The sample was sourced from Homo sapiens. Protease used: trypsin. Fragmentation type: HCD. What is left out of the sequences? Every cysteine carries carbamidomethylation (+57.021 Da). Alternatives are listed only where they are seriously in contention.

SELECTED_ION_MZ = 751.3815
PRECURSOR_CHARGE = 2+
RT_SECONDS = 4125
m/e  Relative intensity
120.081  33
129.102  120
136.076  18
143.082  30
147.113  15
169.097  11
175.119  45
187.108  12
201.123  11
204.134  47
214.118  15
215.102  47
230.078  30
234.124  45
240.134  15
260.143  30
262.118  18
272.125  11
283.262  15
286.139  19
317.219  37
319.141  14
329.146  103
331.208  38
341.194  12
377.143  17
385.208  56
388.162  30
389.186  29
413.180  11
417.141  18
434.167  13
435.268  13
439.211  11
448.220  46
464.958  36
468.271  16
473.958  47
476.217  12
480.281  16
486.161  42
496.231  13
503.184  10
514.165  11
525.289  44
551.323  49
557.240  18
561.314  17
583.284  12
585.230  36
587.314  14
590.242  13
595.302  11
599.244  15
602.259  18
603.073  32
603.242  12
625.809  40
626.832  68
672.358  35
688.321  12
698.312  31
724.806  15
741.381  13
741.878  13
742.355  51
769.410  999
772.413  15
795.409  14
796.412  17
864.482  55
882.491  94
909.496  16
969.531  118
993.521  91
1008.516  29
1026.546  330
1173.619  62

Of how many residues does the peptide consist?
Number of residues: 14.

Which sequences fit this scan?
1. VDNFGSIPFGHGVR (0.99)

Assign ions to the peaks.
175.119 → y1+
331.208 → y3+
468.271 → y4+
525.289 → y5+
672.358 → y6+
769.410 → y7+
385.208 → y7++
882.491 → y8+
969.531 → y9+
1026.546 → y10+
1173.619 → y11+
587.314 → y11++
215.102 → b2+
329.146 → b3+
476.217 → b4+
602.259 → b6-H2O+
603.242 → b6-NH3+
187.108 → a2+
448.220 → a4+
201.123 → int. SI
230.078 → int. DN
234.124 → int. NF-CO
262.118 → int. NF
319.141 → int. NFG
377.143 → int. DNF
434.167 → int. DNFG
439.211 → int. PFGH
496.231 → int. PFGHG
595.302 → int. PFGHGV
120.081 → immonium F

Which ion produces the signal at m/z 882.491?
m/z: 882.491 | Ion: y8+ | Description: the last 8 residues (IPFGHGVR), charge 1+